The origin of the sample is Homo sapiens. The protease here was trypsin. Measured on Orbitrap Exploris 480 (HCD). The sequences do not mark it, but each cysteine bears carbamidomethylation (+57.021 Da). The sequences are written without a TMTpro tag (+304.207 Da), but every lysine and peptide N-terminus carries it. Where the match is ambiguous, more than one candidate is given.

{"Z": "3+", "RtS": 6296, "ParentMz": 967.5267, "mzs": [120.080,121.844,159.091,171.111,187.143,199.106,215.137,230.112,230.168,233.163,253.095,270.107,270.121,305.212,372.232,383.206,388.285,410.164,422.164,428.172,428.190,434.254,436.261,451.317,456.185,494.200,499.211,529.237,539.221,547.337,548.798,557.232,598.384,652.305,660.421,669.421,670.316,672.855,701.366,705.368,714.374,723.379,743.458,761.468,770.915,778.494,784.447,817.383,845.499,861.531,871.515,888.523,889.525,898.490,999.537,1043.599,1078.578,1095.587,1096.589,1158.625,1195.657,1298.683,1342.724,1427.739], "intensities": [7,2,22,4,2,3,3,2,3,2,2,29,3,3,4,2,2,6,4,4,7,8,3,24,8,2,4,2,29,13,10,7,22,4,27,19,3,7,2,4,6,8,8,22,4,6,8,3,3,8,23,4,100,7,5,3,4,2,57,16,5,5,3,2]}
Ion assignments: {"451.317": "y(1) +K", "598.384": "y(2) +F", "669.421": "y(3) +A", "784.447": "y(4) +D", "898.490": "y(5) +N", "999.537": "y(6) +T", "1096.589": "y(7) +P", "548.798": "y(7)^2+", "1195.657": "y(8) +V", "1342.724": "y(9) +F", "434.254": "b(1) +E", "547.337": "b(2) +L", "660.421": "b(3) +L", "761.468": "b(4) +T", "889.525": "b(5) +Q", "1043.599": "b(7) +PG", "1158.625": "b(8) +D", "1078.578": "y(7)-18", "743.458": "b(4)-18", "871.515": "b(5)-18", "1427.739": "b(10)-18", "861.531": "a(5)", "171.111": "int(PT-28)", "187.143": "int(LT-28)", "199.106": "int(PT)", "215.137": "int(LT)", "230.112": "int(TQ)", "270.107": "int(PGD)", "428.172": "int(PTND)", "456.185": "int(PGDW)", "499.211": "int(PTNDA)", "557.232": "int(PGDWT)", "670.316": "int(PGDWTL)", "120.080": "F immonium", "159.091": "W immonium", "305.212": "cleaved tag"}
Interpretation: ELLTQPGDWTLFVPTNDAFK - confident, 99%
Mods: only the fixed ones | Formula: C123[13C]14H208N26[15N]4O38 | Calculated mass: 2899.5617 Da | Share of listed intensity explained: 79% | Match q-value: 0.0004 | Neutral mass: 2899.558 Da | Order not fixed by the main ion series: P6-G7, W9-L11